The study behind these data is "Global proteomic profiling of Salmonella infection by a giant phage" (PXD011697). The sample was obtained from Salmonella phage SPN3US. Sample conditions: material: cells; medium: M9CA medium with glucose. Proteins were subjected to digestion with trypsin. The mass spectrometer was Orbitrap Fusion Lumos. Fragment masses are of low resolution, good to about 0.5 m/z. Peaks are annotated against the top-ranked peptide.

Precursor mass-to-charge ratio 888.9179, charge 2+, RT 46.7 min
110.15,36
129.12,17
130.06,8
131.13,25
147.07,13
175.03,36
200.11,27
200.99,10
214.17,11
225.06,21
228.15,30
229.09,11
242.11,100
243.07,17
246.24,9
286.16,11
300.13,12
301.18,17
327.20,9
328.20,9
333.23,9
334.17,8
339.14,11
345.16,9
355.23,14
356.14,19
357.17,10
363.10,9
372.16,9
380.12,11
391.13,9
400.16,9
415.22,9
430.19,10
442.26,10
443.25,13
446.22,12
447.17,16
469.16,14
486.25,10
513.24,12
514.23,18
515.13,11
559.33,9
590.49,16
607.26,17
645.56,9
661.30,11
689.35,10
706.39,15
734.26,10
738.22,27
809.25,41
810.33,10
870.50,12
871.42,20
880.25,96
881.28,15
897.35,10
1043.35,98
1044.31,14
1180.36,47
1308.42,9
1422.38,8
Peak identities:
- y1 +R, 175.03
- y3 +SA, 333.23
- y4 +N, 447.17
- y5 +C[Carbamidomethyl], 607.26
- y6 +M, 738.22
- y7 +A, 809.25
- y8 +A, 880.25
- y9 +Y, 1043.35
- y10 +H, 1180.36
- y11 +Q, 1308.42
- y12 +N, 1422.38
- b2 +LQ, 242.11
- b3 +I, 355.23
- b4 +N, 469.16
- b6 +QH, 734.26
- b7 +Y, 897.35
- y2-H2O, 228.15
- y4-NH3, 430.19
- b2-NH3, 225.06
- a2, 214.17
- a3, 327.20
- a6, 706.39
- imm. H, 110.15
- y7 iso1, 810.33
- y8 iso1, 881.28
- y9 iso1, 1044.31
Proposed peptide: LQINQHYAAMC[Carbamidomethyl]NSAR, probability 99%
Mods: carbamidomethylation on C11
Elemental formula: C73H117N25O23S2
Calculated mass: 1775.8196 Da
Precursor mass error: +1.0 ppm
Backbone bonds with an ion: 12 of 14
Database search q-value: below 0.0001